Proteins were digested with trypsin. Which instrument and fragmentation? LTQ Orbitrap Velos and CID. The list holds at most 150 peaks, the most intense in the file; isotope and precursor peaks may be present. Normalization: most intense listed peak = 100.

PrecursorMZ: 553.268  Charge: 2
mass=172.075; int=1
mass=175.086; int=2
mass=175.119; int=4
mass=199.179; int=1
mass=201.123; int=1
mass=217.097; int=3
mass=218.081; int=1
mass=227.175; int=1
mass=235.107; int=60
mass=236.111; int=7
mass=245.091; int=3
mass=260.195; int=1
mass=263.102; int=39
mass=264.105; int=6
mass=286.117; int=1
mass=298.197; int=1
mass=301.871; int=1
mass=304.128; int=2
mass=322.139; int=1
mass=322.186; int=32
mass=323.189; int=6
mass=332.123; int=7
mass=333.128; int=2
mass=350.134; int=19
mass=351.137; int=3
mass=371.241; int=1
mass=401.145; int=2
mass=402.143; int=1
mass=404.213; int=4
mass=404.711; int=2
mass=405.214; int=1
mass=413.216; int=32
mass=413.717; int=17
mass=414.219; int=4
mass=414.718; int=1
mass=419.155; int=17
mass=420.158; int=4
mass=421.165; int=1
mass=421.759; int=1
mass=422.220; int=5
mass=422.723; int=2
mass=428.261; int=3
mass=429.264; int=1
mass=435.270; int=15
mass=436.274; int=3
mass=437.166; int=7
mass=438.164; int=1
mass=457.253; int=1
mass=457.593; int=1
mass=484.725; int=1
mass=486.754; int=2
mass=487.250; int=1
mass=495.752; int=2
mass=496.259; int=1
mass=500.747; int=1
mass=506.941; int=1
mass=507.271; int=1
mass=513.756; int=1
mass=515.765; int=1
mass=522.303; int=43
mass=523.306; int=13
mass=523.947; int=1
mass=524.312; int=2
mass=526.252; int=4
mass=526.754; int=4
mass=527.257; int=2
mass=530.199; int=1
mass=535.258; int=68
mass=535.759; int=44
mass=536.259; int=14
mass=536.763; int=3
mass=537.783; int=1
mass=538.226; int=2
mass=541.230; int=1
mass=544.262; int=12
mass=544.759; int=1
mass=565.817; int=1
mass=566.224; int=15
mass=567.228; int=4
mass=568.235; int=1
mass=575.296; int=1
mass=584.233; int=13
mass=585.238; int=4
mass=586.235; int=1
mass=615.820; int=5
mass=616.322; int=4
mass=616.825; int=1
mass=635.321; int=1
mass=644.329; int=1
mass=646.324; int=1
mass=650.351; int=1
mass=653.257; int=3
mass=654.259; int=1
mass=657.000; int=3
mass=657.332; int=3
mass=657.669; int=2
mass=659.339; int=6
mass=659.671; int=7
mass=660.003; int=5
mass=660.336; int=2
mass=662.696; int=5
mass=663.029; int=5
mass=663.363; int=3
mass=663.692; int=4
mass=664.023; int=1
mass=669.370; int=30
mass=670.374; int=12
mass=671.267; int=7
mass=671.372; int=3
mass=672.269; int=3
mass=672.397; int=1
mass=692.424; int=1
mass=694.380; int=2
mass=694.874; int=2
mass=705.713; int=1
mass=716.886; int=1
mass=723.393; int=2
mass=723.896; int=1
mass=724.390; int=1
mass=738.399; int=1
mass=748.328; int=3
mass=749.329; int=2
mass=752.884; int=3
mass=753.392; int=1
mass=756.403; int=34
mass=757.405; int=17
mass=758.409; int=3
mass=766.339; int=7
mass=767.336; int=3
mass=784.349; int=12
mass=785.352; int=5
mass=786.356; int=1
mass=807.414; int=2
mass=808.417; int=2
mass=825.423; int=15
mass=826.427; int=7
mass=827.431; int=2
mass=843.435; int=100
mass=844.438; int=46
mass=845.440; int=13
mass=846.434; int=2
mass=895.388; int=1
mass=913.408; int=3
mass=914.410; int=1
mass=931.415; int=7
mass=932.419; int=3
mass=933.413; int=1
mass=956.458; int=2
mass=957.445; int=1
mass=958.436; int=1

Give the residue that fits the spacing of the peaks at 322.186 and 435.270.
The separation is 113.084, consistent with leucine or isoleucine (L/I) at residue mass 113.084.

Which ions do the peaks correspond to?
175.119 -> y1 | 322.186 -> y2 | 435.270 -> y3 | 522.303 -> y4 | 669.370 -> y5 | 756.403 -> y6 | 843.435 -> y7 | 422.220 -> y7 2+ | 495.752 -> y8 2+ | 263.102 -> b2 | 350.134 -> b3 | 437.166 -> b4 | 584.233 -> b5 | 671.267 -> b6 | 784.349 -> b7 | 931.415 -> b8 | 738.399 -> y6-H2O | 825.423 -> y7-H2O | 413.216 -> y7-H2O 2+ | 486.754 -> y8-H2O 2+ | 245.091 -> b2-H2O | 332.123 -> b3-H2O | 419.155 -> b4-H2O | 566.224 -> b5-H2O | 653.257 -> b6-H2O | 766.339 -> b7-H2O | 913.408 -> b8-H2O | 235.107 -> a2 | 322.139 -> a3 | 544.262 -> precursor-H2O 2+ | 201.123 -> int(SL) | 236.111 -> a2 iso1 | 264.105 -> b2 iso1 | 323.189 -> y2 iso1 | 333.128 -> b3-H2O iso1 | 351.137 -> b3 iso1 | 413.717 -> y7-H2O 2+ iso1 | 414.219 -> y7-H2O 2+ iso2 | 414.718 -> y7-H2O 2+ iso3 | 420.158 -> b4-H2O iso1 | 421.165 -> b4-H2O iso2 | 422.723 -> y7 2+ iso1 | 436.274 -> y3 iso1 | 523.306 -> y4 iso1 | 524.312 -> y4 iso2 | 544.759 -> precursor-H2O 2+ iso1 | 567.228 -> b5-H2O iso1 | 568.235 -> b5-H2O iso2 | 585.238 -> b5 iso1 | 654.259 -> b6-H2O iso1 | 670.374 -> y5 iso1 | 671.372 -> y5 iso2 | 672.269 -> b6 iso1 | 757.405 -> y6 iso1 | 758.409 -> y6 iso2 | 767.336 -> b7-H2O iso1 | 785.352 -> b7 iso1 | 786.356 -> b7 iso2 | 826.427 -> y7-H2O iso1 | 827.431 -> y7-H2O iso2 | 844.438 -> y7 iso1 | 845.440 -> y7 iso2 | 914.410 -> b8-H2O iso1 | 932.419 -> b8 iso1

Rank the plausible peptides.
  DFSSFSLFR, 99%

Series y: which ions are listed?
y1, y2, y3, y4, y5, y6, y7 and y8.

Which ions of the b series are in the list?
b2, b3, b4, b5, b6, b7 and b8.

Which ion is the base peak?
m/z 843.435 is due to y7, that is, the last 7 residues (SSFSLFR), charge 1+.

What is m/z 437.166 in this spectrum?
The ion b4 accounts for m/z 437.166: the first 4 residues (DFSS), charge 1+.